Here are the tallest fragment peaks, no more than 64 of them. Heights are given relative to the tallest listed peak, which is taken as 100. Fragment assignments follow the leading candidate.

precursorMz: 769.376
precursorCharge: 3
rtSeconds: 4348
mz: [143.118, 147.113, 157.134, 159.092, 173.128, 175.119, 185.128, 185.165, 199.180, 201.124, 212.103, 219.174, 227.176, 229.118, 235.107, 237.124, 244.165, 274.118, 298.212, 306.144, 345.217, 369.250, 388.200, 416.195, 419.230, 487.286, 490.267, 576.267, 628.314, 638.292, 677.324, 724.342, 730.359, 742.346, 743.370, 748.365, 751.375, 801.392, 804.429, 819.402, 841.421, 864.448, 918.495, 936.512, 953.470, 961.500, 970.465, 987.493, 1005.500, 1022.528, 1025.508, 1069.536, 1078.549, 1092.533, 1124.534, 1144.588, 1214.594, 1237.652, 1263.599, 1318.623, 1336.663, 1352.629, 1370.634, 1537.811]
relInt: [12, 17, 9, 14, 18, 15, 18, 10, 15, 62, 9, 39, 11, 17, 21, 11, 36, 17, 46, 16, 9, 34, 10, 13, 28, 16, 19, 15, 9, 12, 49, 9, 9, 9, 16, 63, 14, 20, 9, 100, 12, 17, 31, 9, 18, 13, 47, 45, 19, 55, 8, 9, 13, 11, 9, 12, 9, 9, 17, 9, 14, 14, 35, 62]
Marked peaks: 147.113 [y1 +K], 244.165 [y2 +P], 345.217 [y3 +T], 677.324 [y6 +TCQ], 748.365 [y7 +A], 819.402 [y8 +A], 1005.500 [y10 +SV], 1092.533 [y11 +S], 1336.663 [y13 +PF], 229.118 [b2 +DL], 841.421 [b7], 970.465 [b8 +E], 1214.594 [b10 +PF], 730.359 [y7-H2O], 801.392 [y8-H2O], 987.493 [y10-H2O], 724.342 [y14-H2O 2+], 1370.634 [b12-H2O], 201.124 [a2], 235.107 [int(FS)]
Putative peptide: DLNTFLHEPFSSVAATCQTPK (99%)
Share of listed intensity explained: 44%
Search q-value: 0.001
Source protein: Ribonuclease 7 (RNASE7, Q9H1E1)
Taxon: Homo sapiens
Measured neutral mass: 2305.106 Da
Order not fixed by the main ion series: D1-L2, N3-H7, P9-F10, S12-V13, T16-Q18

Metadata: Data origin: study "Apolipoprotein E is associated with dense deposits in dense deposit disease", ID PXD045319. Taxonomy: Homo sapiens. Conditions of this sample: material: laser-microdissected glomeruli (FFPE kidney biopsy); clinical group: dense deposit disease. Digestion protease: trypsin.